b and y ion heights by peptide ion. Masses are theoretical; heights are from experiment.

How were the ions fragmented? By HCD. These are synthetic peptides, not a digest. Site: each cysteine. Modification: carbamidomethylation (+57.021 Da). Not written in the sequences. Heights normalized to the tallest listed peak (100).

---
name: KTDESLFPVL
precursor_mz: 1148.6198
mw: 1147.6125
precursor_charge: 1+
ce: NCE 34
mz_array: [821.404, 674.336, 328.223, 475.292, 561.251, 474.219, 345.177, 1017.525, 918.457, 230.150, 231.170, 132.102]
intensity_array: [100, 49, 30, 22, 18, 18, 16, 13, 8, 5, 3, 1]
ion: ["b7", "b6", "y3", "y4", "b5", "b4", "b3", "b9", "b8", "b2", "y2", "y1"]

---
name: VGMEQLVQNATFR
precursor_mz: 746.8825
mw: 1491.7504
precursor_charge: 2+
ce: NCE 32
mz_array: [835.442, 736.374, 948.526, 1076.585, 608.315, 1205.627, 175.119, 423.235, 494.272, 658.323, 417.180, 545.239, 322.187, 288.138, 157.097, 1393.689, 757.391, 1336.668, 538.796]
intensity_array: [100, 73, 62, 38, 38, 21, 20, 18, 15, 13, 13, 11, 10, 9, 6, 5, 4, 3, 3]
ion: ["y7", "y6", "y8", "y9", "y5", "y10", "y1", "y3", "y4", "b6", "b4", "b5", "y2", "b3", "b2", "y12", "b7", "y11", "y9(2+)"]

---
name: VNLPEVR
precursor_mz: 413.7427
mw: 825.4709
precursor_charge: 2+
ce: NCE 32
mz_array: [500.283, 214.119, 274.187, 613.367, 727.410, 175.119, 250.645, 403.230, 327.203, 307.187]
intensity_array: [100, 69, 42, 36, 29, 15, 11, 9, 2, 1]
ion: ["y4", "b2", "y2", "y5", "y6", "y1", "y4(2+)", "y3", "b3", "y5(2+)"]